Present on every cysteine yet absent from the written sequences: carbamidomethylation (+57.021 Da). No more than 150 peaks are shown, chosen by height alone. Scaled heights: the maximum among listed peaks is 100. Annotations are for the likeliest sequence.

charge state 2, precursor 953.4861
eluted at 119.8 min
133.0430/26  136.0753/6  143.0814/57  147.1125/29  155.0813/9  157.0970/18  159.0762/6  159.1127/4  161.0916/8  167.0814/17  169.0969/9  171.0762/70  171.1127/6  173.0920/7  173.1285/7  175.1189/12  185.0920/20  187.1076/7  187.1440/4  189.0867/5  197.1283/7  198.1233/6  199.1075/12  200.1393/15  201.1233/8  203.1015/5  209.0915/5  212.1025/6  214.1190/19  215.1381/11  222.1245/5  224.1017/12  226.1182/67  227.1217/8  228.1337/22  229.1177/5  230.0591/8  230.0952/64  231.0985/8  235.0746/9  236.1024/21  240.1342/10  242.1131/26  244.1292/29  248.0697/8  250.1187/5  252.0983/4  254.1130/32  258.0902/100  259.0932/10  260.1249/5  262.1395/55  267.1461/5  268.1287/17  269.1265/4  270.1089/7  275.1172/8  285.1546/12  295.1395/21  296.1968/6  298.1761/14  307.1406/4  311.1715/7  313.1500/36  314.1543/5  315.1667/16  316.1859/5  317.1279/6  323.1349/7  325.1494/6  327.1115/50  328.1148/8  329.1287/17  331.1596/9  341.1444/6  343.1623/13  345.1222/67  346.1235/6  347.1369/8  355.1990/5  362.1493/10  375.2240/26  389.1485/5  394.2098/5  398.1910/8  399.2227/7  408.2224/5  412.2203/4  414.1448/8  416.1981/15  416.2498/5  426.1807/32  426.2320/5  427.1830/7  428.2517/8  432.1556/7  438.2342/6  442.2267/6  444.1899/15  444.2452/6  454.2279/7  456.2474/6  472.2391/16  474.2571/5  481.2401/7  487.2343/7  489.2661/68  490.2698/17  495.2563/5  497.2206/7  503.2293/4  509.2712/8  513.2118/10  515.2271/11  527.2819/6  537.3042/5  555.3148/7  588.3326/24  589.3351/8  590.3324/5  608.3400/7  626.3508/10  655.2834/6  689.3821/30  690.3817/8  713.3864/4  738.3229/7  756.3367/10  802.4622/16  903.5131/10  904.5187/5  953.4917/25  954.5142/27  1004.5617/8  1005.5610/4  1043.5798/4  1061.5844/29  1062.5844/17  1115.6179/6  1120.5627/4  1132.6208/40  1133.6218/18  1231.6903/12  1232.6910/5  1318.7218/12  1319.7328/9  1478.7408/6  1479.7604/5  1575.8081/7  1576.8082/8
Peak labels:
489.27 → y4
226.12 → b3-H2O
345.12 → int SPC
143.08 → b2
262.14 → y2
327.11 → int SPC-H2O
1132.62 → y11
313.15 → b4-H2O
689.38 → y6
244.13 → b3
1061.58 → y10
147.11 → y1
375.22 → y3
242.11 → int ATS-H2O
133.04 → immonium C(cam)
588.33 → y5
228.13 → int VAG
1133.62 → y11 13C
329.13 → int CSV-H2O
1062.58 → y10 13C
490.27 → y4 13C
802.46 → y7
315.17 → int TVN
472.24 → y4-NH3
444.19 → int PCSV
298.18 → int TTL-H2O
343.16 → int NLD
1231.69 → y12
1318.72 → y13
515.23 → int PCSVA
903.51 → y8
756.34 → b8-H2O
1319.73 → y13 13C
331.16 → b4
227.12 → b3-H2O 13C
1576.81 → y15 13C
1004.56 → y9
428.25 → int LTVN
347.14 → int CSV
690.38 → y6 13C
589.34 → y5 13C
328.11 → int SPC-H2O 13C
1575.81 → y15
432.16 → int SPCS
442.23 → int VNLD
346.12 → int SPC 13C
1478.74 → y14
260.12 → int ATS
314.15 → b4-H2O 13C
904.52 → y8 13C
316.19 → int TTL
1232.69 → y12 13C
1043.58 → y10-H2O
1005.56 → y9 13C
Peptide matches: {"AATSPCSVAGTTLTVNLDK": "99%"}
Formula: C79H136N22O30S
Mass error: +3.3 ppm
Explained intensity: 50%
Bonds covered: 17 of 18
Order not shown by the fragments: none

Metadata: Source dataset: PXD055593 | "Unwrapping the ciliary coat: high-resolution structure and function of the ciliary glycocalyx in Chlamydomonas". Material from Chlamydomonas reinhardtii was analysed. Sample details: strain: M32; genotype: wild type; material: isolated cilia. The protein sample was treated with trypsin for digestion. Instrument = Q Exactive HF; fragmentation = HCD.